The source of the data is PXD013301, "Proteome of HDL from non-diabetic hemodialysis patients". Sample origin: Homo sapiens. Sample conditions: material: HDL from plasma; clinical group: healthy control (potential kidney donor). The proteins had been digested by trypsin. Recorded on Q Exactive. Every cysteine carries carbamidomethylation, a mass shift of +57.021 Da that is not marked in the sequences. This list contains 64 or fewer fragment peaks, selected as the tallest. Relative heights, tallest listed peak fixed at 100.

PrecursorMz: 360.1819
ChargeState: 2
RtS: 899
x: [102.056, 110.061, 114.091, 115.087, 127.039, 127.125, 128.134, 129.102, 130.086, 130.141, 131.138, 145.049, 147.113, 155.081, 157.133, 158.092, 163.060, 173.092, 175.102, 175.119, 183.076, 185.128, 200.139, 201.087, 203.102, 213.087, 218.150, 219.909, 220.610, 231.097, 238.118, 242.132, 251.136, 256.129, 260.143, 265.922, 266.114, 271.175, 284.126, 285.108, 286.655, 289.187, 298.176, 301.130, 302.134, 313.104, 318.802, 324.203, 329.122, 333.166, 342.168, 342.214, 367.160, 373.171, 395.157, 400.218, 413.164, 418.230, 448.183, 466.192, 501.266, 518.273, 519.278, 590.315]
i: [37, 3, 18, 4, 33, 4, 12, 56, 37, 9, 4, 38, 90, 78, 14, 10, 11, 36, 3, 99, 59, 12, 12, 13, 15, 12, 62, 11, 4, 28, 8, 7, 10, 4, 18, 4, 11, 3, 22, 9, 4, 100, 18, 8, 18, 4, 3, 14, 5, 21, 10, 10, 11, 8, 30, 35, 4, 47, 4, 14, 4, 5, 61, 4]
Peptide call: EATEAAK (confident, 99%)
Modified residues: none
Theoretical neutral mass: 718.3497 Da
Mass error: -0.7 ppm
Bonds covered: 6 of 6
Protein: Alpha-2-HS-glycoprotein (AHSG, P02765)
Protein positions: 212-218
Precursor neutral mass: 718.349 Da
Order not shown by the fragments: none
Fragment ions: 102.056 [a1]; 129.102 [y1-H2O]; 130.086 [y1-NH3]; 147.113 [y1]; 173.092 [a2]; 183.076 [b2-H2O]; 200.139 [y2-H2O]; 201.087 [b2]; 203.102 [internal TE-CO]; 213.087 [internal TE-H2O]; 218.150 [y2]; 231.097 [internal TE]; 251.136 [y5-H2O++]; 260.143 [y5++]; 271.175 [y3-H2O]; 284.126 [b3-H2O]; 286.655 [y6-H2O++]; 289.187 [y3]; 302.134 [b3]; 373.171 [internal ATEA]; 400.218 [y4-H2O]; 413.164 [b4-H2O]; 418.230 [y4]; 501.266 [y5-H2O]; 519.278 [y5]; 590.315 [y6]